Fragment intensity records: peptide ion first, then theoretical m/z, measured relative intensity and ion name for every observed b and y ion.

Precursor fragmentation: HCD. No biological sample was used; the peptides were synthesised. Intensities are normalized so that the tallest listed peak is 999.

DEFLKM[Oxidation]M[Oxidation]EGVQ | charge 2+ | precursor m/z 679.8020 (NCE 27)
(1212.527 m/z, 280) (b(10)+)
(1113.459 m/z, 250) (b(9)+)
(1056.438 m/z, 110) (b(8)+)
(967.459 m/z, 120) (y(8)+)
(927.395 m/z, 60) (b(7)+)
(854.375 m/z, 230) (y(7)+)
(780.360 m/z, 40) (b(6)+)
(726.280 m/z, 40) (y(6)+)
(633.324 m/z, 20) (b(5)+)
(606.767 m/z, 90) (b(10)++)
(557.767 m/z, 170) (y(9)++)
(557.233 m/z, 260) (b(9)++)
(528.722 m/z, 60) (b(8)++)
(505.229 m/z, 130) (b(4)+)
(464.201 m/z, 20) (b(7)++)
(432.209 m/z, 30) (y(4)+)
(392.145 m/z, 460) (b(3)+)
(303.166 m/z, 40) (y(3)+)
(246.145 m/z, 120) (y(2)+)
(245.077 m/z, 519) (b(2)+)
(147.076 m/z, 999) (y(1)+)

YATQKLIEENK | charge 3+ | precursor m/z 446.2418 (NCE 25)
(873.504 m/z, 140) (y(7)+)
(745.409 m/z, 140) (y(6)+)
(705.393 m/z, 60) (b(6)+)
(632.325 m/z, 190) (y(5)+)
(592.309 m/z, 30) (b(5)+)
(587.327 m/z, 839) (y(10)++)
(551.809 m/z, 999) (y(9)++)
(519.241 m/z, 220) (y(4)+)
(501.285 m/z, 40) (y(8)++)
(464.214 m/z, 10) (b(4)+)
(437.256 m/z, 50) (y(7)++)
(390.198 m/z, 50) (y(3)+)
(353.200 m/z, 20) (b(6)++)
(336.155 m/z, 20) (b(3)+)
(316.666 m/z, 20) (y(5)++)
(261.156 m/z, 120) (y(2)+)
(235.108 m/z, 230) (b(2)+)
(147.113 m/z, 30) (y(1)+)

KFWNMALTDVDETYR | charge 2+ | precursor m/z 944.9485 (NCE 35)
(1613.726 m/z, 90) (y(13)+)
(1427.647 m/z, 340) (y(12)+)
(1313.604 m/z, 360) (y(11)+)
(1182.564 m/z, 999) (y(10)+)
(1111.527 m/z, 749) (y(9)+)
(998.443 m/z, 809) (y(8)+)
(897.395 m/z, 410) (y(7)+)
(891.455 m/z, 70) (b(7)+)
(782.368 m/z, 829) (y(6)+)
(778.370 m/z, 110) (b(6)+)
(707.333 m/z, 90) (b(5)+)
(683.299 m/z, 160) (y(5)+)
(576.293 m/z, 90) (b(4)+)
(568.273 m/z, 819) (y(4)+)
(462.250 m/z, 360) (b(3)+)
(439.230 m/z, 250) (y(3)+)
(338.182 m/z, 110) (y(2)+)
(276.171 m/z, 230) (b(2)+)
(175.119 m/z, 589) (y(1)+)

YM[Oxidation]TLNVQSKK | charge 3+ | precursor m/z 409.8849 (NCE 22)
(738.349 m/z, 57) (b(6)+)
(703.410 m/z, 114) (y(6)+)
(639.281 m/z, 285) (b(5)+)
(589.367 m/z, 114) (y(5)+)
(532.792 m/z, 571) (y(9)++)
(525.238 m/z, 86) (b(4)+)
(490.298 m/z, 371) (y(4)+)
(459.274 m/z, 999) (y(8)++)
(412.154 m/z, 114) (b(3)+)
(408.751 m/z, 114) (y(7)++)
(362.240 m/z, 285) (y(3)+)
(352.208 m/z, 57) (y(6)++)
(311.106 m/z, 171) (b(2)+)
(295.187 m/z, 114) (y(5)++)
(245.653 m/z, 29) (y(4)++)
(147.113 m/z, 57) (y(1)+)

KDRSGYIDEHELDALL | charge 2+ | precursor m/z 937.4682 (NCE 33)
(935.458 m/z, 779) (b(8)+)
(871.921 m/z, 40) (b(15)++)
(820.431 m/z, 130) (b(7)+)
(815.379 m/z, 230) (b(14)++)
(779.860 m/z, 899) (b(13)++)
(722.347 m/z, 210) (b(12)++)
(707.347 m/z, 100) (b(6)+)
(665.805 m/z, 999) (b(11)++)
(601.283 m/z, 879) (b(10)++)
(532.754 m/z, 80) (b(9)++)
(487.262 m/z, 10) (b(4)+)
(468.233 m/z, 70) (b(8)++)
(400.230 m/z, 70) (b(3)+)
(245.186 m/z, 50) (y(2)+)
(244.129 m/z, 40) (b(2)+)

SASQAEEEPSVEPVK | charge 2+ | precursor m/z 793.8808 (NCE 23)
(1440.649 m/z, 40) (b(14)+)
(1428.685 m/z, 30) (y(13)+)
(1341.653 m/z, 30) (y(12)+)
(1244.528 m/z, 190) (b(12)+)
(1213.595 m/z, 629) (y(11)+)
(1142.558 m/z, 669) (y(10)+)
(1115.485 m/z, 100) (b(11)+)
(1016.417 m/z, 10) (b(10)+)
(1013.515 m/z, 529) (y(9)+)
(929.385 m/z, 10) (b(9)+)
(884.472 m/z, 440) (y(8)+)
(832.332 m/z, 350) (b(8)+)
(755.430 m/z, 999) (y(7)+)
(750.365 m/z, 30) (y(14)++)
(714.846 m/z, 480) (y(13)++)
(703.289 m/z, 160) (b(7)+)
(671.330 m/z, 210) (y(12)++)
(658.377 m/z, 30) (y(6)+)
(607.301 m/z, 10) (y(11)++)
(574.247 m/z, 190) (b(6)+)
(571.345 m/z, 20) (y(5)+)
(472.277 m/z, 320) (y(4)+)
(445.204 m/z, 330) (b(5)+)
(374.167 m/z, 170) (b(4)+)
(343.234 m/z, 509) (y(3)+)
(246.181 m/z, 10) (y(2)+)
(246.108 m/z, 50) (b(3)+)
(159.076 m/z, 110) (b(2)+)
(147.113 m/z, 70) (y(1)+)

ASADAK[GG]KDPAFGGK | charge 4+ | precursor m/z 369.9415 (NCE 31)
(901.437 m/z, 30) (b(8)+)
(819.436 m/z, 170) (y(8)+)
(691.341 m/z, 140) (y(7)+)
(659.841 m/z, 40) (y(12)++)
(624.323 m/z, 120) (y(11)++)
(576.314 m/z, 589) (y(6)+)
(566.809 m/z, 100) (y(10)++)
(531.291 m/z, 80) (y(9)++)
(499.749 m/z, 20) (b(9)++)
(479.261 m/z, 220) (y(5)+)
(451.222 m/z, 10) (b(8)++)
(416.551 m/z, 20) (y(11)+++)
(410.222 m/z, 40) (y(8)++)
(408.224 m/z, 999) (y(4)+)
(378.208 m/z, 30) (y(10)+++)
(345.140 m/z, 60) (b(4)+)
(301.151 m/z, 20) (b(8)+++)
(288.661 m/z, 210) (y(6)++)
(261.156 m/z, 989) (y(3)+)
(240.134 m/z, 20) (y(5)++)
(230.114 m/z, 40) (b(3)+)
(204.616 m/z, 80) (y(4)++)
(204.134 m/z, 400) (y(2)+)
(159.076 m/z, 669) (b(2)+)
(147.113 m/z, 270) (y(1)+)
(131.081 m/z, 889) (y(3)++)

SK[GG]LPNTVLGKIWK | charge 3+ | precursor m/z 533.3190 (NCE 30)
(1155.688 m/z, 40) (y(10)+)
(1058.636 m/z, 40) (y(9)+)
(944.593 m/z, 70) (y(8)+)
(854.473 m/z, 110) (b(7)+)
(843.545 m/z, 140) (y(7)+)
(755.405 m/z, 420) (b(6)+)
(744.477 m/z, 999) (y(6)+)
(654.357 m/z, 160) (b(5)+)
(634.890 m/z, 509) (y(11)++)
(633.382 m/z, 30) (b(11)++)
(631.393 m/z, 509) (y(5)+)
(578.348 m/z, 539) (y(10)++)
(574.371 m/z, 40) (y(4)+)
(540.314 m/z, 20) (b(4)+)
(529.821 m/z, 30) (y(9)++)
(472.800 m/z, 10) (y(8)++)
(446.276 m/z, 80) (y(3)+)
(443.261 m/z, 260) (b(3)+)
(427.740 m/z, 10) (b(7)++)
(422.276 m/z, 60) (y(7)++)
(378.206 m/z, 150) (b(6)++)
(372.742 m/z, 180) (y(6)++)
(333.192 m/z, 180) (y(2)+)
(330.177 m/z, 150) (b(2)+)
(327.682 m/z, 20) (b(5)++)
(316.200 m/z, 20) (y(5)++)
(147.113 m/z, 90) (y(1)+)

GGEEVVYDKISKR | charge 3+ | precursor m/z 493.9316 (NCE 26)
(1008.584 m/z, 20) (y(8)+)
(909.515 m/z, 60) (y(7)+)
(746.452 m/z, 50) (y(6)+)
(711.883 m/z, 20) (y(12)++)
(683.372 m/z, 280) (y(11)++)
(631.425 m/z, 50) (y(5)+)
(618.851 m/z, 959) (y(10)++)
(571.272 m/z, 20) (b(6)+)
(554.330 m/z, 849) (y(9)++)
(504.795 m/z, 999) (y(8)++)
(503.330 m/z, 90) (y(4)+)
(472.204 m/z, 70) (b(5)+)
(455.261 m/z, 559) (y(7)++)
(390.246 m/z, 100) (y(3)+)
(373.730 m/z, 80) (y(6)++)
(373.135 m/z, 160) (b(4)+)
(316.216 m/z, 90) (y(5)++)
(303.214 m/z, 10) (y(2)+)
(252.169 m/z, 10) (y(4)++)
(244.093 m/z, 220) (b(3)+)
(175.119 m/z, 100) (y(1)+)
(115.050 m/z, 300) (b(2)+)

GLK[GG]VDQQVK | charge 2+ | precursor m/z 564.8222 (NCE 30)
(982.532 m/z, 40) (b(8)+)
(958.532 m/z, 330) (y(7)+)
(883.463 m/z, 40) (b(7)+)
(755.405 m/z, 30) (b(6)+)
(716.394 m/z, 999) (y(6)+)
(627.346 m/z, 30) (b(5)+)
(617.325 m/z, 549) (y(5)+)
(536.311 m/z, 170) (y(8)++)
(512.319 m/z, 110) (b(4)+)
(502.298 m/z, 170) (y(4)+)
(479.769 m/z, 779) (y(7)++)
(442.235 m/z, 20) (b(7)++)
(413.251 m/z, 579) (b(3)+)
(378.206 m/z, 20) (b(6)++)
(374.240 m/z, 50) (y(3)+)
(246.181 m/z, 90) (y(2)+)
(171.113 m/z, 80) (b(2)+)
(147.113 m/z, 210) (y(1)+)

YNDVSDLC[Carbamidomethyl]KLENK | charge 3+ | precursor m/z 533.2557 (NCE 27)
(1106.551 m/z, 100) (y(9)+)
(1019.519 m/z, 30) (y(8)+)
(904.492 m/z, 40) (y(7)+)
(791.408 m/z, 70) (y(6)+)
(717.848 m/z, 719) (y(12)++)
(694.268 m/z, 20) (b(6)+)
(660.827 m/z, 999) (y(11)++)
(631.377 m/z, 60) (y(5)+)
(603.313 m/z, 320) (y(10)++)
(553.779 m/z, 709) (y(9)++)
(510.263 m/z, 70) (y(8)++)
(503.282 m/z, 60) (y(4)+)
(452.750 m/z, 130) (y(7)++)
(396.208 m/z, 20) (y(6)++)
(393.140 m/z, 130) (b(3)+)
(390.198 m/z, 50) (y(3)+)
(278.114 m/z, 220) (b(2)+)
(261.156 m/z, 140) (y(2)+)
(147.113 m/z, 50) (y(1)+)

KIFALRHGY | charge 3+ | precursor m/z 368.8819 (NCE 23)
(863.452 m/z, 70) (y(7)+)
(716.384 m/z, 200) (y(6)+)
(645.347 m/z, 80) (y(5)+)
(532.263 m/z, 70) (y(4)+)
(488.772 m/z, 999) (y(8)++)
(462.282 m/z, 120) (b(8)++)
(460.292 m/z, 20) (b(4)+)
(433.772 m/z, 130) (b(7)++)
(432.230 m/z, 909) (y(7)++)
(376.162 m/z, 50) (y(3)+)
(365.242 m/z, 20) (b(6)++)
(358.696 m/z, 100) (y(6)++)
(323.177 m/z, 20) (y(5)++)
(242.186 m/z, 20) (b(2)+)
(239.103 m/z, 170) (y(2)+)
(182.081 m/z, 140) (y(1)+)